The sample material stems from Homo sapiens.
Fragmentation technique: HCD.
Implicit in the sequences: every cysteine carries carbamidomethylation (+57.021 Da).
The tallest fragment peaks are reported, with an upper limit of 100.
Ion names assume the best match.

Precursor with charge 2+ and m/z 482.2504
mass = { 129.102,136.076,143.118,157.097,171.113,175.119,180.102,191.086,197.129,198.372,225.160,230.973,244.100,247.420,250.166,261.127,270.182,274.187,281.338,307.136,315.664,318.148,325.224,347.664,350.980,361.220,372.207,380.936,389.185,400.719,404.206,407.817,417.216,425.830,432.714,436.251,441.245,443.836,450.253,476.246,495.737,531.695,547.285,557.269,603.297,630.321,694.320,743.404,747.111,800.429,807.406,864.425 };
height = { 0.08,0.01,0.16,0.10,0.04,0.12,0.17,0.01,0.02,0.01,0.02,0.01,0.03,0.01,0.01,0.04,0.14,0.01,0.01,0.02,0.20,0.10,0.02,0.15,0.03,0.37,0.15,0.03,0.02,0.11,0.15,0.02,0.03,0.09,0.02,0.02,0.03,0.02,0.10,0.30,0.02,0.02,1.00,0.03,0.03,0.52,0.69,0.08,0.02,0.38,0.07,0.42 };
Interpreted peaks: 175.12 = y1 +R; 274.19 = y2 +V; 361.22 = y3 +S; 476.25 = y4 +D; 547.29 = y5 +A; 694.32 = y6 +M(ox); 347.66 = y6^2; 807.41 = y7 +L; 404.21 = y7^2; 864.43 = y8 +G; 432.71 = y8^2; 157.10 = b2 +VG; 270.18 = b3 +L; 417.22 = b4 +M(ox); 630.32 = y6-CH4SO; 315.66 = y6-CH4SO^2; 743.40 = y7-CH4SO; 372.21 = y7-CH4SO^2; 800.43 = y8-CH4SO; 400.72 = y8-CH4SO^2; 129.10 = a2; 450.25 = parent-CH4SO^2; 143.12 = internal GL-CO; 171.11 = internal GL; 261.13 = internal LM(ox); 318.15 = internal GLM(ox); 389.19 = internal GLM(ox)A
Candidate peptides: {"VGLM(ox)ADSVR": "very strong"}
Calculated monoisotopic mass: 962.4855 Da; Error: +0.8 ppm; Bonds covered: 8 of 8; Precursor neutral mass: 962.486 Da